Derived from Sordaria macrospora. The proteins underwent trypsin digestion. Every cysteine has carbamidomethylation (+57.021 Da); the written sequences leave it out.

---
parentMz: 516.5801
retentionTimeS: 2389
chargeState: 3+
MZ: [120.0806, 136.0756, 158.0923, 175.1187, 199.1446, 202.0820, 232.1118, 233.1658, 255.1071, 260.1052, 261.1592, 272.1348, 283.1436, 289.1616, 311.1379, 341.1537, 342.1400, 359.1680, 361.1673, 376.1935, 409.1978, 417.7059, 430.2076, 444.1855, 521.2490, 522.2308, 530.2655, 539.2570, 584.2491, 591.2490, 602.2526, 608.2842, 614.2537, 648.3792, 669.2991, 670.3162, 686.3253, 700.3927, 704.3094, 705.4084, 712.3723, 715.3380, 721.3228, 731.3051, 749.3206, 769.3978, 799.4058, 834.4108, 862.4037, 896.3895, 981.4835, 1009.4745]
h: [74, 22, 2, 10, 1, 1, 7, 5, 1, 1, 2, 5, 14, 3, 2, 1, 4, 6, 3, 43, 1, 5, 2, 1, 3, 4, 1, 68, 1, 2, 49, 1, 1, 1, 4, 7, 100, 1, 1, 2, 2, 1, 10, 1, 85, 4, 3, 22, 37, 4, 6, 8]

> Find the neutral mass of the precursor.
1546.718 Da [(m/z − 1.00728) × 3].

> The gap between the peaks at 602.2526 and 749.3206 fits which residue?
The residue mass of phenylalanine (F) is 147.0684, which matches the gap of 147.0680.

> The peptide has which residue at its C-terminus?
Arginine, i.e. R.

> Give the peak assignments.
175.1187 is y1, 289.1616 is y2, 376.1935 is y3, 539.2570 is y4, 686.3253 is y5, 799.4058 is y6, 430.2076 is b4, 602.2526 is b6, 749.3206 is b7, 862.4037 is b8, 1009.4745 is b9, 158.0923 is y1-NH3, 272.1348 is y2-NH3, 359.1680 is y3-NH3, 521.2490 is y4-H2O, 522.2308 is y4-NH3, 669.2991 is y5-NH3, 731.3051 is b7-H2O, 721.3228 is a7, 834.4108 is a8, 981.4835 is a9, 202.0820 is int(SN), 233.1658 is int(FI-CO), 261.1592 is int(FI), 283.1436 is int(FY-CO), 311.1379 is int(FY), 444.1855 is int(DRGD), 120.0806 is imm. F, 136.0756 is imm. Y

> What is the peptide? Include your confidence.
  GTDRGDFIFYSNR | confident

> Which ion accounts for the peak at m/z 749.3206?
The ion observed at m/z 749.3206 is b7. It represents the first 7 residues (GTDRGDF), charge 1+.